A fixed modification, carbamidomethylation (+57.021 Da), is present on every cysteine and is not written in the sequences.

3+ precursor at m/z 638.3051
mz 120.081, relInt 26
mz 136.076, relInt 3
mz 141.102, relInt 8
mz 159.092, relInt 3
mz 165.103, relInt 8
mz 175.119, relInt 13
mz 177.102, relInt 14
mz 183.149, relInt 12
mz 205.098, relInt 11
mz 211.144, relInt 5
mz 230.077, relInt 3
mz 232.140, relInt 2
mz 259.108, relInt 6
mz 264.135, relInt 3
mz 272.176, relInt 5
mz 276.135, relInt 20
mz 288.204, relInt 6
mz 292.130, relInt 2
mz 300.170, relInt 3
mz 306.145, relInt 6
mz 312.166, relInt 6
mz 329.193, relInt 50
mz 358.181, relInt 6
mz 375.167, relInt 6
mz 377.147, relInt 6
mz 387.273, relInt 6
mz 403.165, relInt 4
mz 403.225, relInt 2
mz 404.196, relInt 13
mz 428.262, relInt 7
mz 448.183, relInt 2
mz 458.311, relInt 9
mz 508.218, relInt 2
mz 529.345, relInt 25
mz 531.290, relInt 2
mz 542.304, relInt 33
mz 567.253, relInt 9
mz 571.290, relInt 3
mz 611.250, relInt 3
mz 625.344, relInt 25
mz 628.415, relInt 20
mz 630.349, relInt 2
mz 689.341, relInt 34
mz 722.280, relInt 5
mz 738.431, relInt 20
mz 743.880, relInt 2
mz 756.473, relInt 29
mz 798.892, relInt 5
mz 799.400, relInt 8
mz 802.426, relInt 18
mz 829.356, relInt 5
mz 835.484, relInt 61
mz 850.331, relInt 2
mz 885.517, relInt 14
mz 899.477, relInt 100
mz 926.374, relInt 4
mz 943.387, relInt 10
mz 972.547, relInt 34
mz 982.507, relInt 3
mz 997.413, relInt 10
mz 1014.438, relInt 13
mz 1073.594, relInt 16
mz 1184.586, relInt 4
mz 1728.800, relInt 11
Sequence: FQQYFDNAPLM(+15.99)NVPGR (very strong, 99%)
Mods: oxidation on M11
Molecular formula: C86H125N23O25S
Theoretical neutral mass: 1911.8938 Da
Error: -0.2 ppm
Share of listed intensity explained: 67%
Measured neutral mass: 1911.893 Da
Peak identities:
899.477: y(8)
835.484: y(8)-CH4SO
329.193: y(3)
689.341: y(6)
542.304: y(5)
120.081: immonium F
625.344: y(6)-CH4SO
738.431: y(7)-CH4SO
276.135: b(2)
802.426: y(7)
404.196: b(3)
1014.438: b(8)
175.119: y(1)
183.149: PL-CO internal
943.387: b(7)
997.413: b(8)-NH3
567.253: b(4)
165.103: y(3)²⁺
428.262: y(4)
358.181: PLM(+15.99) internal
312.166: y(3)-NH3
375.167: LM(+15.99)N internal
259.108: b(2)-NH3
377.147: FDN internal
829.356: b(6)
211.144: PL internal
926.374: b(7)-NH3
136.076: immonium Y
264.135: QY-CO internal
230.077: DN internal
571.290: PLM(+15.99)NV internal
448.183: FDNA internal
232.140: y(2)
292.130: QY internal

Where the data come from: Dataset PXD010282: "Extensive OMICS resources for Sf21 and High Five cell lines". The study covers Spodoptera frugiperda and Trichoplusia ni. Conditions of this sample: strain: High Five; material: cells; extract: tryptic peptides, high pH reversed-phase prefractionated; method: MaxQuant Andromeda peak list, HCD FTMS. Enzyme used for proteolysis: trypsin. These are deconvoluted peaks, so an ion of higher charge, the precursor included, can appear at its 1+ m/z.